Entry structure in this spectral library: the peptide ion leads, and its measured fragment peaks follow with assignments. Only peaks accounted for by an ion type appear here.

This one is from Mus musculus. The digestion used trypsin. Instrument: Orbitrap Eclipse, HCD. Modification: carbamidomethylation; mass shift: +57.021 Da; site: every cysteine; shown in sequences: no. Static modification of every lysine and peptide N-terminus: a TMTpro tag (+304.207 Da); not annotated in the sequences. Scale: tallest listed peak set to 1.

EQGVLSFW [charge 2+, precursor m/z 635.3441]
918.521,0.08 = b6
900.511,0.26 = b6-H2O
890.528,0.06 = a6
831.490,0.17 = b5
718.406,0.61 = b4
690.412,0.25 = a4
619.338,1.00 = b3
602.310,0.04 = b3-NH3
562.316,0.21 = b2
434.257,0.21 = b1
406.262,0.05 = a1
352.166,0.08 = y2
305.215,0.08 = whole tag
205.097,0.21 = y1
159.092,0.13 = immonium W
120.081,0.69 = immonium F
Estimated confidence: near certain, 99%

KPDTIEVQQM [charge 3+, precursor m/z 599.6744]
760.453,0.06 = b8 2+
737.518,0.06 = b1
730.338,0.02 = y6-NH3
696.424,0.22 = b7 2+
646.890,1.00 = b6 2+
582.368,0.33 = b5 2+
573.363,0.02 = b5-H2O 2+
525.826,0.32 = b4 2+
516.821,0.06 = b4-H2O 2+
475.302,0.22 = b3 2+
389.149,0.02 = y3-NH3
388.165,0.03 = y3-H2O
369.262,0.11 = b1 2+
305.215,0.05 = whole tag
278.117,0.04 = y2
261.091,0.11 = y2-NH3
260.107,0.16 = y2-H2O
257.125,0.02 = int(QQ)
228.135,0.02 = int(VQ)
213.087,0.03 = int(PD)
150.059,0.07 = y1
Estimated confidence: near certain, 99%

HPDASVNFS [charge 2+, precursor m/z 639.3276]
1025.534,0.07 = b7
911.491,0.04 = b6
893.479,0.04 = b6-H2O
883.496,0.04 = a6
812.422,0.12 = b5
794.411,0.11 = b5-H2O
784.428,0.03 = a5
725.391,0.07 = b4
697.396,0.02 = a4
654.353,0.13 = b3
584.268,0.04 = int(PDASVN)
513.270,0.13 = b7 2+
456.248,0.05 = b6 2+
447.244,0.14 = b6-H2O 2+
442.273,1.00 = b1
414.279,0.30 = a1
406.715,0.58 = b5 2+
397.710,0.97 = b5-H2O 2+
371.156,0.08 = int(PDAS)
363.199,0.45 = b4 2+
305.215,0.07 = whole tag
284.124,0.09 = int(PDA)
262.119,0.06 = int(NF)
253.118,0.07 = y2
235.108,0.02 = y2-H2O
234.124,0.18 = int(NF-CO)
214.119,0.03 = int(VN)
213.087,0.09 = int(PD)
187.108,0.03 = int(SV)
120.081,0.21 = immonium F
Estimated confidence: near certain, 98%

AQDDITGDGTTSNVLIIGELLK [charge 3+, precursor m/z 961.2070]
1679.807,0.05 = b14
1580.736,0.09 = b13
1361.650,0.07 = b11-H2O
1278.613,0.18 = b10
1260.604,0.07 = b10-H2O
1177.567,0.18 = b9
1120.545,0.43 = b8
1089.720,0.10 = y7
1005.517,0.24 = b7
976.636,0.28 = y6
948.496,0.57 = b6
930.486,0.17 = b6-H2O
863.553,0.57 = y5
847.449,0.80 = b5
806.531,0.11 = y4
734.365,0.80 = b4
677.489,0.25 = y3
619.338,0.21 = b3
564.405,0.65 = y2
504.310,0.15 = b2
451.321,1.00 = y1
413.240,0.06 = int(IIGE)
402.200,0.06 = int(TSNV)
376.252,0.12 = b1
331.125,0.10 = int(TGDG)
305.215,0.12 = whole tag
303.130,0.06 = int(TSN)
301.151,0.08 = int(SNV)
300.156,0.11 = int(IGE)
285.120,0.06 = int(TSN-H2O)
274.104,0.09 = int(TGD)
227.176,0.07 = int(LI)
214.119,0.05 = int(NV)
199.180,0.11 = int(LI-CO)
159.077,0.07 = int(TG)
Estimated confidence: near certain, 99%

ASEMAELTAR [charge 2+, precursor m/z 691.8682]
1036.531,0.21 = b7
1007.484,0.49 = y9
923.447,1.00 = b6
920.452,0.14 = y8
794.405,0.58 = b5
791.409,0.66 = y7
723.368,0.47 = b4
682.862,0.19 = precursor-H2O 2+
660.369,0.15 = y6
592.327,0.42 = b3
463.284,0.10 = b2
460.288,0.72 = y4
376.252,0.36 = b1
348.257,0.15 = a1
347.204,0.16 = y3
330.178,0.14 = y3-NH3
305.215,0.32 = whole tag
246.156,0.17 = y2
229.130,0.12 = y2-NH3
175.119,0.85 = y1
158.093,0.15 = y1-NH3
Estimated confidence: near certain, 99%